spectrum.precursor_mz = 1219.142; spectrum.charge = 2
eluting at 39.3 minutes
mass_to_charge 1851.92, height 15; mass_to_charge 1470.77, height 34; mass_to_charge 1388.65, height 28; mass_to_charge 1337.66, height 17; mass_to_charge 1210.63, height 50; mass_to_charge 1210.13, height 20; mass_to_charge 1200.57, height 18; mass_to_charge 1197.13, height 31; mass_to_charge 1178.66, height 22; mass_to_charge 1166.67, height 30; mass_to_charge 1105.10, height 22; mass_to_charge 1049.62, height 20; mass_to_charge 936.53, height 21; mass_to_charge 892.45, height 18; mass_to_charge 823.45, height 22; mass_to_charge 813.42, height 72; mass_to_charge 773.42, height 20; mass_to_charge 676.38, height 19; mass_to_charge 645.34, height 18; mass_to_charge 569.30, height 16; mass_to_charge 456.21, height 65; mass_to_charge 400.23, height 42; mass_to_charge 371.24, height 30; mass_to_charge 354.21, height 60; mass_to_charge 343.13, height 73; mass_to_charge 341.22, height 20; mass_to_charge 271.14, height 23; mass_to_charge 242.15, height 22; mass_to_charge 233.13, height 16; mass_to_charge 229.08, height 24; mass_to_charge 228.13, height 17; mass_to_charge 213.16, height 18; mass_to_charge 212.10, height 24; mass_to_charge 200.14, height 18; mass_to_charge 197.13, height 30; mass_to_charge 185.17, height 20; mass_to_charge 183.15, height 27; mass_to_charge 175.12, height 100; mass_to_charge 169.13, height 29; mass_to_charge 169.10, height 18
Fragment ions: 169.13 [int. PV-CO], 175.12 [y(1)], 197.13 [int. PV], 200.14 [int. NL-CO], 228.13 [int. NL], 229.08 [b(2)], 341.22 [int. NLL], 343.13 [b(3)], 354.21 [y(3)-NH3], 371.24 [y(3)], 456.21 [b(4)], 569.30 [b(5)], 676.38 [y(6)], 823.45 [y(7)], 936.53 [y(8)], 1049.62 [y(9)], 1105.10 [y(18)++], 1178.66 [y(10)], 1210.13 [precursor-H2O++], 1210.63 [precursor-H2O++ isotope], 1388.65 [b(11)], 1470.77 [y(12)]
Proposed sequence: (+27.99)-AENLLNQRYEEILFFGTPVR - 0.90
Bonds covered: 12 of 19
Protein: Putative Vitamin B12 transporter BtuB (NITMOv2_1830, A0A0K2GBC1)
Protein positions: 645-664
Taxon: Nitrospira moscoviensis
Stretches of unproven order: A1-E2, N6-R8, Y9-E10, F15-T17, P18-V19

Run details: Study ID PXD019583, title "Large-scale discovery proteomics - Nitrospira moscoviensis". organism=Nitrospira moscoviensis. Recorded for this sample: strain: M-1; genome: NZ_CP011801.1; material: cells; medium: NOB mineral salts medium with nitrite; setting: membrane bioreactor, steady state; extract: membrane protein fraction (DDM solubilised). Protease for the digest: trypsin. The instrument was Q Exactive.